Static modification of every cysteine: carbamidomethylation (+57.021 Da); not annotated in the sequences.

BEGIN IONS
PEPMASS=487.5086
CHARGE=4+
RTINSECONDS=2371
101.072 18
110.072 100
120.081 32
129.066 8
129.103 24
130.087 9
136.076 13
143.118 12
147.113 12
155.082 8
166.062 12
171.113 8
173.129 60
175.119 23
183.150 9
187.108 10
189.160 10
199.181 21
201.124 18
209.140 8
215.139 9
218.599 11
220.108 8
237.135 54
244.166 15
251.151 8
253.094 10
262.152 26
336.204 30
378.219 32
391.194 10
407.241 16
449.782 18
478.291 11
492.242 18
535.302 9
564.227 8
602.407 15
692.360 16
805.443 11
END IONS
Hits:
#1 VHVAQQQDVHLTVTESR (confident)
PTMs: none; Calculated monoisotopic mass: 1945.9970 Da; Bonds covered: 10 of 16; Protein's organism: Homo sapiens; Measured neutral mass: 1946.005 Da; Stretches of unproven order: V1-H2, Q6-H10, T12-V13
Peaks accounted for: 175.119 is y1 | 262.152 is y2 | 391.194 is y3 | 492.242 is y4 | 692.360 is y6 | 805.443 is y7 | 237.135 is b2 | 336.204 is b3 | 407.241 is b4 | 535.302 is b5 | 209.140 is a2 | 143.118 is VA-CO internal | 171.113 is VA internal | 173.129 is TV-CO internal | 201.124 is TV internal | 215.139 is LT internal | 251.151 is HL internal | 101.072 is Q immonium | 110.072 is H immonium

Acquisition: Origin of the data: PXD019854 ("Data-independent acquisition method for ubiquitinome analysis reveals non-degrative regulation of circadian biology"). Sample: Homo sapiens. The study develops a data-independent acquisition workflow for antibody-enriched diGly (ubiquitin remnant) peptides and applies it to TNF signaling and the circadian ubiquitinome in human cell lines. Experimental condition: strain: U2OS; material: cells; treatment: MG132 (proteasome inhibitor); dose: 10 µM; time: 4 h; medium: DMEM with 10% fetal bovine serum; extract: diGly (K-ε-GG) antibody enrichment; fraction: pool P2. Protein digestion was performed with trypsin. Acquisition: HCD on Q Exactive.